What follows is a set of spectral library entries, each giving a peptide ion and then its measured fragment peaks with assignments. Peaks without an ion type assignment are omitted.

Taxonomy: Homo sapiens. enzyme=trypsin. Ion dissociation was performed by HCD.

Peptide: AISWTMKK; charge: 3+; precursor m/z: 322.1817
129.103	767	y1-H2O
130.087	105	y1-NH3
147.113	149	y1
157.134	999	a2
159.092	173	immonium W
173.129	65	internal IS-CO
185.129	97	b2
201.124	43	internal IS
246.124	667	internal SW-CO
257.198	65	y2-H2O
260.143	116	internal MK
274.119	252	internal SW
275.208	270	y2
338.679	54	y5-NH3++
347.193	59	y5++
361.191	40	internal TMK
375.167	58	internal SWT
381.703	43	y6-H2O++
390.708	196	y6++
406.249	127	y3
489.284	41	y4-H2O
507.297	730	y4
693.377	145	y5
780.408	160	y6
How sure: 99%

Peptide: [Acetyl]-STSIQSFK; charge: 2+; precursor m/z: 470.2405
102.054	436	a1
120.080	356	immonium F
129.102	202	y1-H2O
130.086	159	y1-NH3
147.112	270	y1
173.128	142	internal SI-CO
201.122	60	internal SI
203.102	385	a2
213.087	166	b2-H2O
231.097	210	b2
294.182	151	y2
300.119	111	b3-H2O
318.131	80	b3
329.180	61	internal SIQ
381.211	270	y3
405.721	74	y7++
461.238	66	precursor-H2O++
492.240	130	y4-NH3
509.270	203	y4
622.354	258	y5
709.386	999	y6
810.434	248	y7
How sure: 99%

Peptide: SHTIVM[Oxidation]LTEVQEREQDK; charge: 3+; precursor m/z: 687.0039
110.071	113	immonium H
129.102	129	y1-H2O
147.113	213	y1
187.144	89	internal TI-CO
197.103	220	a2
215.139	90	internal TI
225.098	999	b2
262.141	81	y2
326.145	289	b3
343.173	79	b6++
421.223	74	b4-H2O
538.305	85	b5
657.996	166	y16+++
665.674	217	precursor-CH4SO+++
681.005	353	precursor-H2O+++
761.358	103	y12++
761.884	77	b13-H2O++
778.899	108	y13-CH4SO++
810.899	218	y13++
835.439	121	y14-CH4SO++
867.443	181	y14++
885.963	240	y15-CH4SO++
917.964	353	y15++
932.447	156	y7
1031.510	109	y8
1160.555	133	y9
1261.598	113	y10
How sure: 99%